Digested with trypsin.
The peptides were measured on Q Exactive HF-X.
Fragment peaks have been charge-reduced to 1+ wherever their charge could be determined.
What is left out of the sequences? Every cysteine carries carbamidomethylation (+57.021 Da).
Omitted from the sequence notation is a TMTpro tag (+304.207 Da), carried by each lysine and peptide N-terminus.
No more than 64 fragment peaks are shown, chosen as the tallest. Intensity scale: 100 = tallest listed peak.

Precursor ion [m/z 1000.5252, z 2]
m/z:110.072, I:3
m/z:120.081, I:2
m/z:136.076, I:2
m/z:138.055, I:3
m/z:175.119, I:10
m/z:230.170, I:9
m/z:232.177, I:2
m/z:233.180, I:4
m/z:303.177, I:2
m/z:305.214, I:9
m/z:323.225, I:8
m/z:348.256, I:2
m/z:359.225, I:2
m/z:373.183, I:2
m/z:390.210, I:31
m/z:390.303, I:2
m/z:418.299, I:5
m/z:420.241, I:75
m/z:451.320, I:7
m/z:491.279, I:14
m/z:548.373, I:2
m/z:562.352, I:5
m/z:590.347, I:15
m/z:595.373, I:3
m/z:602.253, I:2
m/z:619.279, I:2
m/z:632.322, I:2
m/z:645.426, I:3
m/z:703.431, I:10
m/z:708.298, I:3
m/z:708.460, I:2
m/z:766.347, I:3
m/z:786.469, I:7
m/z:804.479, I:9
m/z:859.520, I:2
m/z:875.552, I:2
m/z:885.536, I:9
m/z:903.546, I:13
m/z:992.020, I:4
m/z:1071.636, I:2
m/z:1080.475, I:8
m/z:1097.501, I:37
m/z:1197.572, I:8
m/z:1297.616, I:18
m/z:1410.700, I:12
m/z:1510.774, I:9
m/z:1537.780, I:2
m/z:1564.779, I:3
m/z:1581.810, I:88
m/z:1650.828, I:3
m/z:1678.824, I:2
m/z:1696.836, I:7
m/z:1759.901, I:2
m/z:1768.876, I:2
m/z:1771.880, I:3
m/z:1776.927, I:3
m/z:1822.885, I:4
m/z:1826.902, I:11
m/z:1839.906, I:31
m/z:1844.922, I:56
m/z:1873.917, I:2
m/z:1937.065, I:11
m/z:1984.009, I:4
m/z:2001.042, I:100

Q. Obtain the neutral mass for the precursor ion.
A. 1999.036 Da, from (m/z − 1.00728) × 2.

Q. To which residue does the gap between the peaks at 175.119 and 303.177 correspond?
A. Gap 128.058: glutamine (Q), residue mass 128.059.

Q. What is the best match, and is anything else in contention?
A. N(deam)AVITVPAYFNDSQR 99%

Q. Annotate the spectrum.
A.
- y1, 175.119
- y2, 303.177
- y3, 390.210
- y5, 619.279
- y6, 766.347
- y9, 1097.501
- y11, 1297.616
- y12, 1410.700
- b1, 420.241
- b2, 491.279
- b3, 590.347
- b4, 703.431
- b5, 804.479
- b6, 903.546
- b8, 1071.636
- y3-NH3, 373.183
- y5-NH3, 602.253
- y9-NH3, 1080.475
- b5-H2O, 786.469
- b6-H2O, 885.536
- a3, 562.352
- a6, 875.552
- internal PAYFND, 708.298
- imm(F), 120.081
- imm(Y), 136.076
- tag ion, 305.214

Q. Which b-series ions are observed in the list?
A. b1, b2, b3, b4, b5, b6 and b8.